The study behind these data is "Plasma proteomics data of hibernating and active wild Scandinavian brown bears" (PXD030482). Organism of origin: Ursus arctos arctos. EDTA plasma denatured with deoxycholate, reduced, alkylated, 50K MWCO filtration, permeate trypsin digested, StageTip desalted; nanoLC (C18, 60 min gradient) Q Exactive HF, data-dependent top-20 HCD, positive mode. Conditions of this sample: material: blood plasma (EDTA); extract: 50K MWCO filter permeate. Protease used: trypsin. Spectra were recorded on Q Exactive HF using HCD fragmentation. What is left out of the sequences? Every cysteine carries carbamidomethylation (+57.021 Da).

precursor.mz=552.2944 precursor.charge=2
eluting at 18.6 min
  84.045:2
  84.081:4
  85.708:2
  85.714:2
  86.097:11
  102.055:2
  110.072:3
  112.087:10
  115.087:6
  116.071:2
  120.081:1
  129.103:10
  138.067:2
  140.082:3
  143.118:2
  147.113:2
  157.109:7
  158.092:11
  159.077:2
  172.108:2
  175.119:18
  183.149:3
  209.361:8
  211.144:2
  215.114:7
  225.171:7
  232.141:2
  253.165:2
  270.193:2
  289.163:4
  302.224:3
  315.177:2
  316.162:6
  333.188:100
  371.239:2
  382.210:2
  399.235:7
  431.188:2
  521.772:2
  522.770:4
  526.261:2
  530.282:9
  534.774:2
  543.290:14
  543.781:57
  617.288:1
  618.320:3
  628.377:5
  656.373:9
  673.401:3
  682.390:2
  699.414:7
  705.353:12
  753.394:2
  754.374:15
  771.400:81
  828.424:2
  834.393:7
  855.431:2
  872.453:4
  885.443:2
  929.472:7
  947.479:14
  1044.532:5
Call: RLESGIDTGR
Conf.: near certain, 99%
PTMs: none; Formula: C44H78N16O17; Calculated monoisotopic mass: 1102.5731 Da; Error: +1.1 ppm; Explained intensity: 80%
Ion assignments: Imm-E-H2O = 84.045; Imm-L/I = 86.097; Imm-E = 102.055; Imm-R-NH3 = 112.087; y1-H2O = 157.109; y1-NH3 = 158.092; int TG = 159.077; y1 = 175.119; y2-NH3 = 215.114; y2 = 232.141; b2-NH3 = 253.165; b2 = 270.193; y3-H2O = 315.177; y3-NH3 = 316.162; y3 = 333.188; a3 = 371.239; b3-NH3 = 382.210; b3 = 399.235; y4-NH3 = 431.188; b5-NH3 = 526.261; b5 = 543.290; precursor-NH3++ = 543.781; y6 = 618.320; a6 = 628.377; b6 = 656.373; y7 = 705.353; b7-H2O = 753.394; b7-NH3 = 754.374; b7 = 771.400; y8 = 834.393; b8 = 872.453; b9 = 929.472; y9 = 947.479